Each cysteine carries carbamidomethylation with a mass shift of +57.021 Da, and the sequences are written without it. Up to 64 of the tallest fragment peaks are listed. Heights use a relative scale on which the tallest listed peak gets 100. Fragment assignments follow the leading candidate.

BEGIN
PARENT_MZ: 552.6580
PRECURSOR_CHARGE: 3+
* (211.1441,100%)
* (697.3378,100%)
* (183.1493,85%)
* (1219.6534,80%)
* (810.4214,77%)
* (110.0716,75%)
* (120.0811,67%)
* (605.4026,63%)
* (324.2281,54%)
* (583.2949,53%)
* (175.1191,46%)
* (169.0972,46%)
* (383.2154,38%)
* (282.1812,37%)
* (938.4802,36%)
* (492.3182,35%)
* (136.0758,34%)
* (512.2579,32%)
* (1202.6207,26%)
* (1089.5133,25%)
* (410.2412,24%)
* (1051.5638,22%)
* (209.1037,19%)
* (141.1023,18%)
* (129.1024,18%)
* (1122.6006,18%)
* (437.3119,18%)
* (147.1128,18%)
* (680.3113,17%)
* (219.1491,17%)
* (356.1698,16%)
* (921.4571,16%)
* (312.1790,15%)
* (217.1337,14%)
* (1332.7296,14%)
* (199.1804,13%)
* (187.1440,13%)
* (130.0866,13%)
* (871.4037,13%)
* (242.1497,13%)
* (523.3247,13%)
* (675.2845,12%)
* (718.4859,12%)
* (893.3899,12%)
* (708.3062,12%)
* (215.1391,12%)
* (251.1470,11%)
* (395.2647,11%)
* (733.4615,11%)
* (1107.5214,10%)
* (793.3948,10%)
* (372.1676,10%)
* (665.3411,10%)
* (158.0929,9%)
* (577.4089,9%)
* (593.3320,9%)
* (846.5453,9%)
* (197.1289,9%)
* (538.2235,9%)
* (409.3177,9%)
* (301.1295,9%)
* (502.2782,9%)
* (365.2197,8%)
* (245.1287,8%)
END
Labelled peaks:
* 175.1191 = y1+ +R
* 312.1790 = y2+ +H
* 383.2154 = y3+ +A
* 512.2579 = y4+ +E
* 583.2949 = y5+ +A
* 697.3378 = y6+ +N
* 810.4214 = y7+ +L
* 938.4802 = y8+ +Q
* 1051.5638 = y9+ +L
* 1122.6006 = y10+ +A
* 1219.6534 = y11+ +P
* 1332.7296 = y12+ +L
* 211.1441 = b2+ +IP
* 324.2281 = b3+ +I
* 437.3119 = b4+ +L
* 605.4026 = b6+ +PA
* 718.4859 = b7+ +L
* 846.5453 = b8+ +Q
* 158.0929 = y1-NH3+
* 680.3113 = y6-NH3+
* 793.3948 = y7-NH3+
* 921.4571 = y8-NH3+
* 1202.6207 = y11-NH3+
* 183.1493 = a2+
* 409.3177 = a4+
* 577.4089 = a6+
* 141.1023 = internal-PA-CO
* 169.0972 = internal-PA
* 209.1037 = internal-AH
* 242.1497 = internal-LQ
* 282.1812 = internal-LPA
* 395.2647 = internal-ILPA
* 410.2412 = internal-PALQ
* 492.3182 = internal-PILPA
* 523.3247 = internal-PALQL
* 110.0716 = Imm-H
Top hit: IPILPALQLNAEAHR
Posterior probability: 0.99
Chemical formula: C75H126N22O20
Error: +0.2 ppm
Cleavages seen: 13 of 14
Measured neutral mass: 1654.952 Da
Stretches of unproven order: I1-P2

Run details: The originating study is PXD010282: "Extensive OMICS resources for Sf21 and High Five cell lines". The study's record names Spodoptera frugiperda and Trichoplusia ni. Sample conditions: strain: Sf21; material: cells; extract: tryptic peptides, high pH reversed-phase prefractionated; method: MaxQuant Andromeda peak list, HCD FTMS. The digesting enzyme was trypsin. Multiply charged fragments may be listed at their singly charged m/z, since the data were charge-deconvoluted.